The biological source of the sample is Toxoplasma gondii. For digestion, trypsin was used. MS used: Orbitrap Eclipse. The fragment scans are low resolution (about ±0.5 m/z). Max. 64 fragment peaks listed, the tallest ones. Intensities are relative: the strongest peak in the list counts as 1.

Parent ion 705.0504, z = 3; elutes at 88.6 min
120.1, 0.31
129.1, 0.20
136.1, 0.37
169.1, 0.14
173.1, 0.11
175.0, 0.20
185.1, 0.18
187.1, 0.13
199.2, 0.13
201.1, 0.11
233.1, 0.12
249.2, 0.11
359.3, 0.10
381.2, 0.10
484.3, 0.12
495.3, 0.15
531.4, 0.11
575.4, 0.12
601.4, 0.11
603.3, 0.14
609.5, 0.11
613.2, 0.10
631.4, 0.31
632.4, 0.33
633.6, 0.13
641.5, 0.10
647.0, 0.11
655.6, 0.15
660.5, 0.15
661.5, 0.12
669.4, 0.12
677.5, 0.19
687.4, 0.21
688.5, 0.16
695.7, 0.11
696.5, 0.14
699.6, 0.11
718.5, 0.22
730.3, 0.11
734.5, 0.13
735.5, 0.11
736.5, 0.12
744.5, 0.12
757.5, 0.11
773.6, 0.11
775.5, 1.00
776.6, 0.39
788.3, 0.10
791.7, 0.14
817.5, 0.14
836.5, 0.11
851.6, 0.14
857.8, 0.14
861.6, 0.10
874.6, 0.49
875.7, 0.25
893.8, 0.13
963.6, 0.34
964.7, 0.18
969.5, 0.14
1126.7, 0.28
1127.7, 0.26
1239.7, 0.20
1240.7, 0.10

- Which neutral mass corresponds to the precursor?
  The calculation (m/z − 1.00728) × 3 returns 2112.129 Da.

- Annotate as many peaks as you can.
  631.4: y_5, 718.5: y_6, 775.5: y_7, 874.6: y_8, 963.6: b_9, 1126.7: b_10, 1239.7: b_11, 531.4: b_5-H2O, 120.1: imm F, 136.1: imm Y, 776.6: y_7 M+1, 875.7: y_8 M+1, 964.7: b_9 M+1, 1240.7: b_11 M+1

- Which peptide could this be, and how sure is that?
  * KYSAVELGDYLVGSPVFIR (very high, 99%)

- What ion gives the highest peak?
  For m/z 775.5, the assignment is y_7: the last 7 residues (GSPVFIR), charge 1+.

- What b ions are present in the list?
  b9, b10 and b11.